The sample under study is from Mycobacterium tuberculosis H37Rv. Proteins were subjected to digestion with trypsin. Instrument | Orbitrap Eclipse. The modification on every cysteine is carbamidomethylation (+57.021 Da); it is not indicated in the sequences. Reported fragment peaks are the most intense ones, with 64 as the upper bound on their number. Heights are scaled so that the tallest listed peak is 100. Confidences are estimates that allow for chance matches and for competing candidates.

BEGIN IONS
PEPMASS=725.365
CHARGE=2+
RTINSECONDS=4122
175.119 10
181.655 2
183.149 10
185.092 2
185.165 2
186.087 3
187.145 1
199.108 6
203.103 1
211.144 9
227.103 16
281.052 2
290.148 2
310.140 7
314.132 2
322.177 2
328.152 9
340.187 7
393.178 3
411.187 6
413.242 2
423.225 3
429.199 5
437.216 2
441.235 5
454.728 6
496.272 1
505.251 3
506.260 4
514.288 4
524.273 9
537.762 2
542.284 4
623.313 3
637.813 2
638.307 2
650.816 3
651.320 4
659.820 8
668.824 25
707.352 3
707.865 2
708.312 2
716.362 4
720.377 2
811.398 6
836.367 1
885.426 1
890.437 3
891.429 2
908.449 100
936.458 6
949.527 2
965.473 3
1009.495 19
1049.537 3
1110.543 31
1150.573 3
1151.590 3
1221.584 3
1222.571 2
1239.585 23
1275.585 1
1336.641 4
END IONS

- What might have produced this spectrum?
  * LPETTPSTSVFDR - very strong

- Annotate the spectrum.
  175.119 y(1), 290.148 y(2), 437.216 y(3), 623.313 y(5), 811.398 y(7), 908.449 y(8), 454.728 y(8)++, 1009.495 y(9), 505.251 y(9)++, 1110.543 y(10), 1239.585 y(11), 1336.641 y(12), 668.824 y(12)++, 211.144 b(2), 340.187 b(3), 441.235 b(4), 542.284 b(5), 890.437 y(8)-H2O, 891.429 y(8)-NH3, 1221.584 y(11)-H2O, 1222.571 y(11)-NH3, 659.820 y(12)-H2O++, 322.177 b(3)-H2O, 423.225 b(4)-H2O, 524.273 b(5)-H2O, 183.149 a(2), 413.242 a(4), 514.288 a(5), 716.362 precursor-H2O++, 185.092 internal-PS, 199.108 internal-TP, 203.103 internal-TT, 227.103 internal-PE, 310.140 internal-PET-H2O, 328.152 internal-PET, 429.199 internal-PETT

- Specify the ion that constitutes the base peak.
  The annotation at m/z 908.449 is y(8), which stands for the last 8 residues (PSTSVFDR), charge 1+.

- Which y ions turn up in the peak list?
  y1, y2, y3, y5, y7, y8, y9, y10, y11 and y12.

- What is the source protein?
  Possible transcriptional regulatory protein (Rv0348, O06299), residues 26 to 38.

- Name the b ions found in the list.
  b2, b3, b4 and b5.